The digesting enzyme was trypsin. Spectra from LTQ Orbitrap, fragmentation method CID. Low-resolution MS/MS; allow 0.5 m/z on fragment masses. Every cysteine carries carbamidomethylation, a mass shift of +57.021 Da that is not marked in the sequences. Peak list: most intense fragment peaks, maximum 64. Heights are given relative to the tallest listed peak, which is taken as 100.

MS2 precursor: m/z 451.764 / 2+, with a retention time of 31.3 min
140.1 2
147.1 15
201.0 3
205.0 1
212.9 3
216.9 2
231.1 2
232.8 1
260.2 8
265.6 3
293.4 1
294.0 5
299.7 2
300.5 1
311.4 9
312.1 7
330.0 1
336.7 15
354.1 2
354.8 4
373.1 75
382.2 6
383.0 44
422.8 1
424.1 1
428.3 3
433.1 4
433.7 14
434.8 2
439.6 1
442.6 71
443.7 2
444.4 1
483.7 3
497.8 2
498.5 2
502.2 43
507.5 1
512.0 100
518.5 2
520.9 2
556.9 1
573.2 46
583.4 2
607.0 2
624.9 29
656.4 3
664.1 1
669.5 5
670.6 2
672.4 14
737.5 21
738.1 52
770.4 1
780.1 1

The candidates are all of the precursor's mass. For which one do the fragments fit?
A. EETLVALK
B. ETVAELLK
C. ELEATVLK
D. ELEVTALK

Best fit: B

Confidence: very high, 99%
Fragment annotation: 147.1 y1, 212.9 b2-H2O, 231.1 b2, 260.2 y2, 312.1 b3-H2O, 336.7 y6++, 373.1 y3, 442.6 precursor-H2O++, 502.2 y4, 573.2 y5, 672.4 y6